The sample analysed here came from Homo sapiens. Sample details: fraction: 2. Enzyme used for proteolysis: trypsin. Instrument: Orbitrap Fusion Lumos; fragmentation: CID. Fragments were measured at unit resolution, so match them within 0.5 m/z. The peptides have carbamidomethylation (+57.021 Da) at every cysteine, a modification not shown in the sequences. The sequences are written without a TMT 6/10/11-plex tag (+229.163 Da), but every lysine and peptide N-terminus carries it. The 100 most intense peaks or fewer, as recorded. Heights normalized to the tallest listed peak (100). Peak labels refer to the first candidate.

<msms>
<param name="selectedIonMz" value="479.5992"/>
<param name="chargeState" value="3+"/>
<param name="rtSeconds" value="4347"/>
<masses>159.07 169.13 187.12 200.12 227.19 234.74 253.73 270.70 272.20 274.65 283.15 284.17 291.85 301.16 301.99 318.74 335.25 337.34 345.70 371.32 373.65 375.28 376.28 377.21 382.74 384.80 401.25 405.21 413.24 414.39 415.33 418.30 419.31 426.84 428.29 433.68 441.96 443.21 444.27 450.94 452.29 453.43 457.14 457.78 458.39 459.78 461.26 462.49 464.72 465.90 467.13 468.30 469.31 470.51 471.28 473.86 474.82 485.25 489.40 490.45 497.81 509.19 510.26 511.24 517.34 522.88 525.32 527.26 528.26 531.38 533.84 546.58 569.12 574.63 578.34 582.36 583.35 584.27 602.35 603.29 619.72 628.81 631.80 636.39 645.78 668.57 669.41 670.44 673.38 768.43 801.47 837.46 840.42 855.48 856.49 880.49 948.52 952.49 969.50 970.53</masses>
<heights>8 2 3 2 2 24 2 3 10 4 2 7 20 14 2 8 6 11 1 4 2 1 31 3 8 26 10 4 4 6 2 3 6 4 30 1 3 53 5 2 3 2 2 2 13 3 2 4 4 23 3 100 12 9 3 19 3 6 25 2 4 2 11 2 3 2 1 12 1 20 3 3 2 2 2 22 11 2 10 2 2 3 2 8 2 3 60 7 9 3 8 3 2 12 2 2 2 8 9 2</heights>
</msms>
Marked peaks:
| m/z | ion |
|---|---|
| 272.20 | y2 |
| 371.32 | y3 |
| 468.30 | y4 |
| 234.74 | y4^2 |
| 582.36 | y5 |
| 291.85 | y5^2 |
| 768.43 | y6 |
| 384.80 | y6^2 |
| 497.81 | y8^2 |
| 443.21 | b2 |
| 669.41 | b4 |
| 855.48 | b5 |
| 428.29 | b5^2 |
| 969.50 | b6 |
| 485.25 | b6^2 |
| 533.84 | b7^2 |
| 837.46 | b5-H2O |
| 473.86 | p-H2O^3 |
| 159.07 | imm W |
| 444.27 | b2 isotope |
| 469.31 | y4 isotope |
| 670.44 | b4 isotope |
| 856.49 | b5 isotope |
| 970.53 | b6 isotope |
What it could be:
  NVPEWNPVPR (99%)
Modified residues: only the fixed ones
Molecular formula: C63[13C]4H102N17[15N]O17
Precursor mass error: -1.2 ppm
Cleavages seen: 6 of 9
Protein match: TATA-binding protein-associated factor 172 (BTAF1, O14981)
Location: 72-81
Neutral mass: 1435.776 Da